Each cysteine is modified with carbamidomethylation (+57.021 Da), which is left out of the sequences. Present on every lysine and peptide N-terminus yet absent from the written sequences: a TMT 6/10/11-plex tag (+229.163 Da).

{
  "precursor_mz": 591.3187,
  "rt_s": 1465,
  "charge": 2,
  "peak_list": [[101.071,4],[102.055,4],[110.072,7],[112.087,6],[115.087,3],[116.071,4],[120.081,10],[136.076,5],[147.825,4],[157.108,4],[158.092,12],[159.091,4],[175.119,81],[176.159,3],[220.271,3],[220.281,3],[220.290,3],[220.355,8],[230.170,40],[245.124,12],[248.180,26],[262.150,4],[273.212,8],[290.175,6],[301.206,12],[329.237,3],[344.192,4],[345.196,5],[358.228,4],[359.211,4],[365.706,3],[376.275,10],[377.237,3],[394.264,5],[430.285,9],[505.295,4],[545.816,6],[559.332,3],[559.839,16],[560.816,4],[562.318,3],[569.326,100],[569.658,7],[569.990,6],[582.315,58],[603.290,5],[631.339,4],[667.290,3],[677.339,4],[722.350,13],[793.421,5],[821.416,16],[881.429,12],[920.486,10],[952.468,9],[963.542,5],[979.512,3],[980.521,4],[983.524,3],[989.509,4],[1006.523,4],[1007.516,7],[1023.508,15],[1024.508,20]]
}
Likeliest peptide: AGFGCVVSR (prob. 0.99)
Chemical formula: C48[13C]4H85N14[15N]O14S
Precursor mass error: +0.2 ppm
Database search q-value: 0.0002
Residues whose order the peaks leave open: none
What each peak is: R-NH3 immonium (112.09); F immonium (120.08); y1-H2O (157.11); y1-NH3 (158.09); y1 (175.12); cleaved tag (230.17); y2-NH3 (245.12); y2 (262.15); a1 (273.21); b1 (301.21); y3-NH3 (344.19); b2 (358.23); b3 (505.30); b4 (562.32); prec-H2O++ (582.32); y5-NH3 (603.29); y6 (677.34); b5 (722.35); a6 (793.42); b6 (821.42); y8 (881.43); b7 (920.49); b8-H2O (989.51); b8 (1007.52)

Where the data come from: The sample material stems from Oceanidesulfovibrio marinus. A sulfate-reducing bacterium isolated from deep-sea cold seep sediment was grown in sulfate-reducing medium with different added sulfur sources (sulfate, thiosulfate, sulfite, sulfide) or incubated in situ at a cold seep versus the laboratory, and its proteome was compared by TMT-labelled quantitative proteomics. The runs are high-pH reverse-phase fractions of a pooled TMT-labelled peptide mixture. Sample conditions: run type: fraction series; strain: CS1; material: cells. Enzymatic digestion was performed using trypsin. Recorded with HCD fragmentation (instrument: Q Exactive Plus).